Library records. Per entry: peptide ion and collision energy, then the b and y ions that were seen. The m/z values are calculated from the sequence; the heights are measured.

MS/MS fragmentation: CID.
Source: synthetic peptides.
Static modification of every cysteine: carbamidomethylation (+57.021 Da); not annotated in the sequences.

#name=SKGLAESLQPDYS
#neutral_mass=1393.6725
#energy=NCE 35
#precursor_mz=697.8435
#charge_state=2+
mz            INTENSITY (%) ion
269.113       5             y2
386.240       2             b4
457.277       3             b5
457.751       2             b9++
481.193       60            y4
563.791       2             b11++
586.320       15            b6
609.251       12            y5
645.322       55            b12++
654.328       6             y12++
673.352       4             b7
722.336       1             y6
786.436       13            b8
809.368       7             y7
914.494       100           b9
938.410       4             y8
1009.447      4             y9
1126.574      8             b11
1179.553      2             y11

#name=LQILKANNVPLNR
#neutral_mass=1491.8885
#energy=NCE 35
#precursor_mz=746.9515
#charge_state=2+
mz            INTENSITY (%) ion
242.150       18            b2
289.162       1             y2
355.234       25            b3
356.709       2             y6++
402.246       2             y3
449.249       1             y8++
468.318       8             b4
499.299       100           y4
513.296       14            y9++
546.332       2             b10++
569.838       11            y10++
596.413       5             b5
598.367       28            y5
626.380       35            y11++
667.450       14            b6
690.410       7             y12++
712.410       13            y6
781.493       4             b7
826.453       39            y7
895.536       4             b8
897.490       88            y8
994.604       39            b9
1025.585      45            y9
1138.669      20            y10
1204.741      2             b11
1251.753      13            y11
1318.784      4             b12

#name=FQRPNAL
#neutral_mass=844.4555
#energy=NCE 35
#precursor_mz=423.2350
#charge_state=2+
mz            INTENSITY (%) ion
132.102       5             y1
203.139       4             y2
276.134       16            b2
322.169       2             b5++
349.701       4             y6++
357.688       66            b6++
414.235       100           y4
432.235       20            b3
570.336       37            y5
643.331       8             b5
698.394       5             y6
714.368       17            b6

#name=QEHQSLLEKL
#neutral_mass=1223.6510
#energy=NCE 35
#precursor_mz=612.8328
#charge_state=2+
mz            INTENSITY (%) ion
260.197       18            y2
389.239       9             y3
483.238       55            b8++
484.282       55            y8++
502.324       18            y4
547.285       100           b9++
548.803       18            y9++
836.426       9             b7
965.469       18            b8
967.557       9             y8

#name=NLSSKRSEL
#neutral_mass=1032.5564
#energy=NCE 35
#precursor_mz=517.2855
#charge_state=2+
mz            INTENSITY (%) ion
228.134       25            b2
252.642       1             y4++
261.145       1             y2
315.166       7             b3
387.217       4             b7++
402.198       2             b4
403.722       57            y7++
451.738       30            b8++
460.264       68            y8++
504.278       14            y4
632.373       11            y5
686.394       4             b6
719.405       32            y6
773.426       3             b7
806.437       100           y7

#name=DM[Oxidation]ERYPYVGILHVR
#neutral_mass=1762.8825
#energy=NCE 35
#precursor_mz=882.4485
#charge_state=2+
mz            INTENSITY (%) ion
274.187       2             y2
411.246       2             y3
524.330       2             y4
548.213       2             b4
608.846       2             y10++
620.787       1             b10++
637.414       1             y5
677.329       2             b11++
686.896       24            y11++
694.436       6             y6
711.277       3             b5
745.858       4             b12++
751.417       9             y12++
793.504       93            y7
795.393       4             b13++
808.329       2             b6
824.935       100           y13++
956.568       2             y8
971.393       1             b7
1053.620      19            y9
1070.461      2             b8
1127.483      2             b9
1216.684      12            y10
1240.567      2             b10
1353.651      3             b11
1490.710      3             b12
1589.778      5             b13